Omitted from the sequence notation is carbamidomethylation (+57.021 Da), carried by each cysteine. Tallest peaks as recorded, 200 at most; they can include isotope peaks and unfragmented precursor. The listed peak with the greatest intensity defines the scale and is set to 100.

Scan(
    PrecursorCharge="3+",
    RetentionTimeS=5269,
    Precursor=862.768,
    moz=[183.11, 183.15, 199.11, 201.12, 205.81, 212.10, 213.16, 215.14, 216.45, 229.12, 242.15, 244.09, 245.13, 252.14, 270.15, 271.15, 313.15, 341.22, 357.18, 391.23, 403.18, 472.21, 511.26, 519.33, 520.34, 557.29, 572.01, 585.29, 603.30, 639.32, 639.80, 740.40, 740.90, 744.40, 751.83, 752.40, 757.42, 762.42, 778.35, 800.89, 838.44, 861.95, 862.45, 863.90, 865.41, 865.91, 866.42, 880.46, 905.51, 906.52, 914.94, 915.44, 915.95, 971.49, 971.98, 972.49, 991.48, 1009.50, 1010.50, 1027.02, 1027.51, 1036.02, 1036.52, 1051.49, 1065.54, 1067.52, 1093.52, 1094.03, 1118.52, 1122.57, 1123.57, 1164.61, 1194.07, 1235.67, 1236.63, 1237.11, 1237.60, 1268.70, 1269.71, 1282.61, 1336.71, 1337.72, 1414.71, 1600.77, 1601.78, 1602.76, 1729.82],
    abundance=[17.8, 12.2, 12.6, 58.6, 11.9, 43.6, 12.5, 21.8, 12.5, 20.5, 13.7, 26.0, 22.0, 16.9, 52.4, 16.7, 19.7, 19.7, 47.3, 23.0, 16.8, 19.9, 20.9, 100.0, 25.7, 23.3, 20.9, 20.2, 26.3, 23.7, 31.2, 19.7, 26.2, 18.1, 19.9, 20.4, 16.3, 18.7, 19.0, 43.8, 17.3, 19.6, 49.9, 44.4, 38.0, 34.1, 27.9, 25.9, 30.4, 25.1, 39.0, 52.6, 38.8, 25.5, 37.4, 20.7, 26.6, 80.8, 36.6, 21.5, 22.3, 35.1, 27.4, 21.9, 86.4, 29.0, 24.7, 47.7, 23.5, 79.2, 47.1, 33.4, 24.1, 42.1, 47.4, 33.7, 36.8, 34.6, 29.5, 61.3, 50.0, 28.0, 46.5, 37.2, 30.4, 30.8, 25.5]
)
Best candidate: ISSLDQ(+0.98)LVEGESYVCGSIEPFKK, 0.80 or ISSLDQLVEGESYVCGSIEPFKK via the M+1 peak, 0.10
Deamidation and a 13C precursor both add about 1 Da.
Protein: Serine/threonine-protein kinase DCLK1 (Dclk1, Q9JLM8) | Precursor neutral mass: 2585.282 Da
Annotation for the leading candidate:
* 519.33 = y4
* 1065.54 = y9
* 201.12 = b2
* 915.44 = y16++ 13C
* 270.15 = b3-H2O
* 1094.03 = y19++ 13C
* 1414.71 = y12
* 800.89 = y14++
* 914.94 = y16++
* 915.95 = y16++ 13C2
* 865.41 = y15++
* 1600.77 = y14
* 1237.60 = y22++ 13C
* 1036.02 = y18++
* 865.91 = y15++ 13C
* 1237.11 = y22++
* 1164.61 = y10
* 905.51 = y8
* 1601.78 = y14 13C
* 866.42 = y15++ 13C2
* 1036.52 = y18++ 13C
* 520.34 = y4 13C
* 971.49 = y17++
* 1729.82 = y15
* 906.52 = y8 13C
* 1093.52 = y19++
* 1027.02 = y18-H2O++
* 740.40 = b7-H2O
* 183.11 = b2-H2O
* 271.15 = b3-H2O 13C

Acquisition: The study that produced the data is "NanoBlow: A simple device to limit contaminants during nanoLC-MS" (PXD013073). Species of origin: Mus musculus. Conditions of this sample: material: brain tryptic digest; dose: 100 ng peptide injected. Digestion was done with trypsin. Peptides were fragmented with HCD and the spectra were recorded on Q Exactive.